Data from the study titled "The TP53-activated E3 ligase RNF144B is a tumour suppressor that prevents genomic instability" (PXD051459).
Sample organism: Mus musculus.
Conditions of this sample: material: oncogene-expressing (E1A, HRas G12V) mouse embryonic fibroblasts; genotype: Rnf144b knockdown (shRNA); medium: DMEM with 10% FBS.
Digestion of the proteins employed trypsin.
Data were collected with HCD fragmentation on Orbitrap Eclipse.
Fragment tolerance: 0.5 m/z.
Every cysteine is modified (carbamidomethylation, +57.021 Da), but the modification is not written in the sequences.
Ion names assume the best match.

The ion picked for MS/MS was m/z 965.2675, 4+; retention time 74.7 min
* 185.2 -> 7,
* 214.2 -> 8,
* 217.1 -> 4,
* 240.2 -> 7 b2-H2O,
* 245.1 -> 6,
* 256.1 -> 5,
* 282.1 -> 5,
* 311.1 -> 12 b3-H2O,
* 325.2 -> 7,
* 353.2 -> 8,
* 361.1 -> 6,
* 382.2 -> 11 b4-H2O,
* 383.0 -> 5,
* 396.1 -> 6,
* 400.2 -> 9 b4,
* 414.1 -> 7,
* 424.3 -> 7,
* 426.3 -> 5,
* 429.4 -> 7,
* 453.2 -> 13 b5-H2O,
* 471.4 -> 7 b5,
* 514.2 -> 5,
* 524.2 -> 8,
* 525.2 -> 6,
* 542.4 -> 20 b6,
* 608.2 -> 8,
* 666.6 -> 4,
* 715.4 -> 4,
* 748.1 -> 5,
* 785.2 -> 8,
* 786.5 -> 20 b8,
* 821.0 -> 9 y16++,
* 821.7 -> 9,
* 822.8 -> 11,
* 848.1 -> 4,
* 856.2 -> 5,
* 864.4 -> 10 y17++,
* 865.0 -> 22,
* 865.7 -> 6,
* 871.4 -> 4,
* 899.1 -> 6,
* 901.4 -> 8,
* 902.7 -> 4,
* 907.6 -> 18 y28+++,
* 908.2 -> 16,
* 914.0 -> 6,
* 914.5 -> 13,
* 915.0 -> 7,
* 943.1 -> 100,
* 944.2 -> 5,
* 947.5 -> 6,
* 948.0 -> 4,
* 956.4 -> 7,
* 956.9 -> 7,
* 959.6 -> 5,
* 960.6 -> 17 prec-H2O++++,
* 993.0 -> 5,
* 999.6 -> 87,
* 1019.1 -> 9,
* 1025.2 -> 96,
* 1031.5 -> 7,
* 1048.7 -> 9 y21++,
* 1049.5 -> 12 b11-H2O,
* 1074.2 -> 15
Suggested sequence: EQAAAAPFPSPAPASPAISVIGVSAGGHTLSRPPPAQVPR as its M+1 isotope - 0.60; else EQAAAAPFPSPAPASPAISVIGVSAGGHTLSRPPPAQ(deam)VPR - 0.15
Neutral mass: 3857.041 Da (M+1 peak)